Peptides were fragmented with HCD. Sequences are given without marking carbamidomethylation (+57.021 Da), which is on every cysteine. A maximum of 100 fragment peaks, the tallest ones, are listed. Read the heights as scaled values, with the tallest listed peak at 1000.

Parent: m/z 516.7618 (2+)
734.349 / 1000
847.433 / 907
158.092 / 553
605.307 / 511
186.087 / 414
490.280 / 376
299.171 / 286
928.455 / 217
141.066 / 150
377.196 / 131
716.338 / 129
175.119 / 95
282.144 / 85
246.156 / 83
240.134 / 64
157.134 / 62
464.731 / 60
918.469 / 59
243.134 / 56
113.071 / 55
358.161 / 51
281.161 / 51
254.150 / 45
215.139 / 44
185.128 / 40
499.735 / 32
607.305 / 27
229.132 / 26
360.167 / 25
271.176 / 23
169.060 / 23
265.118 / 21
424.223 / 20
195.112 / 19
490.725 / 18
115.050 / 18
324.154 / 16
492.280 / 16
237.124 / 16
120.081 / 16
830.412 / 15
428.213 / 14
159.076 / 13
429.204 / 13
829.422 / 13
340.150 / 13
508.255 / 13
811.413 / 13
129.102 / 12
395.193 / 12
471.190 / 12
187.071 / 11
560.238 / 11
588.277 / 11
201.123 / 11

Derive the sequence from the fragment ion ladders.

The uncharged mass of the precursor at m/z 516.7618 (2+) is 1031.509 Da.

y series, read from the C-terminus, beginning at water plus a proton (19.018):
y1 175.119: +156.101 = R
y2 246.156: +71.037 = A
y3 377.196: +131.040 = M
y4 490.280: +113.084 = L/I
y5 605.307: +115.027 = D
y6 734.349: +129.042 = E
y7 847.433: +113.084 = L/I
y8 918.469: +71.036 = A
Remainder from the last y ion to MH+: 114.05 = N

Reading from the N-terminal end, the b series starts at a proton (1.007):
b2 186.087: +185.080 = perhaps A + N, or G + Q (order unknown)
b3 299.171: +113.084 = L/I
b4 428.213: +129.042 = E

For the matched peptide, NALEDLMAR, the calculated mass is 1031.507 Da. Note that the steps do not separate L from I.

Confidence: confident
Peak labels: AL-CO internal (157.134), a(2) (158.092), b(2)-NH3 (169.060), y(1) (175.119), AL internal (185.128), b(2) (186.087), LE-CO internal (215.139), y(2)-NH3 (229.132), LE internal (243.134), y(2) (246.156), a(3) (271.176), b(3)-H2O (281.161), b(3)-NH3 (282.144), b(3) (299.171), LED-H2O internal (340.150), LED internal (358.161), y(3)-NH3 (360.167), y(3) (377.196), y(7) 2+ (424.223), b(4) (428.213), y(4) (490.280), y(5)-NH3 (588.277), y(5) (605.307), y(6)-H2O (716.338), y(6) (734.349), y(7)-H2O (829.422), y(7)-NH3 (830.412), y(7) (847.433), y(8) (918.469)